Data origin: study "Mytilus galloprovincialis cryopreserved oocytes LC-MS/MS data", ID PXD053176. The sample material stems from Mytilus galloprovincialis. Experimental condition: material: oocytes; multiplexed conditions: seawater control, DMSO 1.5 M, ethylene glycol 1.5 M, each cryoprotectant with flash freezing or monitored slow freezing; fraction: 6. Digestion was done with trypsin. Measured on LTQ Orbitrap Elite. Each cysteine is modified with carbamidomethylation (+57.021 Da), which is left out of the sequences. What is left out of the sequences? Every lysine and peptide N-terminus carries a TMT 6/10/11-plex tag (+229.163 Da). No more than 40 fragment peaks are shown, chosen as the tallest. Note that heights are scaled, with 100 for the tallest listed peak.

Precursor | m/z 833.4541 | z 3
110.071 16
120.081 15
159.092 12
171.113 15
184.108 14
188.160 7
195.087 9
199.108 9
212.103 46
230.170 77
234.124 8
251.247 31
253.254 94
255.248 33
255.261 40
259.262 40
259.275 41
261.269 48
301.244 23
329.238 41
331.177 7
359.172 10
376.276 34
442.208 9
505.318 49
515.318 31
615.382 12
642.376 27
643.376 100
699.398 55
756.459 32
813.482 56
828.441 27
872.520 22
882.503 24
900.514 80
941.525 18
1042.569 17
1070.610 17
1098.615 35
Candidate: VWQLGSPTPNFTLEGHEK
How sure: secure
Close rivals: nothing close
Modified residues: only the fixed ones
Molecular formula: C109[13C]8H178N26[15N]2O32
Calculated mass: 2497.3371 Da
Mass error: +1.3 ppm
Intensity explained: 71%
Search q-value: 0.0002
From protein: Beta'-coat protein (MGAL_10B047961, A0A8B6CNW7)
Organism: Mytilus galloprovincialis
Order taken from the database: P7-T8, P9-F11
What each peak is:
- y1, 376.276
- y2, 505.318
- y3, 642.376
- y4, 699.398
- y5, 828.441
- y6, 941.525
- y7, 1042.569
- b1, 329.238
- b2, 515.318
- b3, 643.376
- b4, 756.459
- b5, 813.482
- b6, 900.514
- b8, 1098.615
- b6-H2O, 882.503
- a1, 301.244
- a3, 615.382
- a6, 872.520
- internal-LG, 171.113
- internal-PN-CO, 184.108
- internal-GH, 195.087
- internal-PT, 199.108
- internal-PN, 212.103
- internal-PNF, 359.172
- imm. H, 110.071
- imm. F, 120.081
- imm. W, 159.092
- cleaved tag, 230.170